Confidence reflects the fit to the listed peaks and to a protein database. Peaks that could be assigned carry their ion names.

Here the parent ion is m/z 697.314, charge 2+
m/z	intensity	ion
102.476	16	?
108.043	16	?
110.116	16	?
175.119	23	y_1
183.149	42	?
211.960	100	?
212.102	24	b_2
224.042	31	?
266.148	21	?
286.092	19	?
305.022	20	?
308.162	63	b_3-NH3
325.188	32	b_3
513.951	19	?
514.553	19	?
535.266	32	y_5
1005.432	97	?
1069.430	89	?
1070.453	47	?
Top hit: NPIGSENM[+15.9949]TGMAR
Assignment confidence: good, 90%
Intensity explained: 24%
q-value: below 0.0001
Protein match: Adenylosuccinate lyase (purB, P12047)
Organism: Bacillus subtilis
Neutral mass: 1392.613 Da
Order taken from the database: N1-P2, G4-M8, T9-A12

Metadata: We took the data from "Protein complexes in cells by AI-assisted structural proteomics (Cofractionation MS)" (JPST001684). This sample is of Bacillus subtilis subsp. subtilis str. 168 origin. Sample conditions: strain: 168. Proteolysis: trypsin. Mass spectrometer: Q Exactive.